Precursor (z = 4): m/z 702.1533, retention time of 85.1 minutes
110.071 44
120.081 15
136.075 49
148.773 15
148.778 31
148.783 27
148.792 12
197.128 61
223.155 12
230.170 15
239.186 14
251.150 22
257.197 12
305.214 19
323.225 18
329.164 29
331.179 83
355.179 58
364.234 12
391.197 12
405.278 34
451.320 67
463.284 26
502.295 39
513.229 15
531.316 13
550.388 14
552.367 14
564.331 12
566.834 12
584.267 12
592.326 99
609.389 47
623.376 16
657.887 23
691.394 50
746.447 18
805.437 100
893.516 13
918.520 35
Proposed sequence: (+304.21)-SAEVNLYVQIHLLQFHGTK(+304.21) (99%)
PTMs: a TMTpro tag on the N-terminus and a TMTpro tag on K19
Elemental formula: C117[13C]14H207N29[15N]4O34
Intensity explained: 55%
Bonds covered: 10 of 18
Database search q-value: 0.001
Source protein: Maspardin (SPG21, Q9NZD8)
Species: Homo sapiens
Observed mass: 2804.584 Da
Stretches of unproven order: S1-A2, Y7-Q14
Assigned peaks:
| m/z | ion |
|---|---|
| 451.320 | y1 +K(+304.21) |
| 552.367 | y2 +T |
| 609.389 | y3 +G |
| 746.447 | y4 +H |
| 893.516 | y5 +F |
| 463.284 | b2 +(+304.21)-SA |
| 592.326 | b3 +E |
| 691.394 | b4 +V |
| 805.437 | b5 +N |
| 918.520 | b6 +L |
| 564.331 | a3 |
| 223.155 | int. IH-CO |
| 251.150 | int. IH |
| 364.234 | int. IHL |
| 391.197 | int. NLY |
| 110.071 | imm H |
| 120.081 | imm F |
| 136.075 | imm Y |
| 305.214 | tag ion |

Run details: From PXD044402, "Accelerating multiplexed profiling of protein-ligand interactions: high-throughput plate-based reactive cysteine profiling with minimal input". Sample species: Homo sapiens. Sample conditions: strain: HEK293T; material: cell lysate; extract: DBIA-labelled cysteine peptides, streptavidin enrichment. Proteins were subjected to digestion with trypsin. The peptide ions were fragmented by HCD; the mass spectrometer was Orbitrap Eclipse.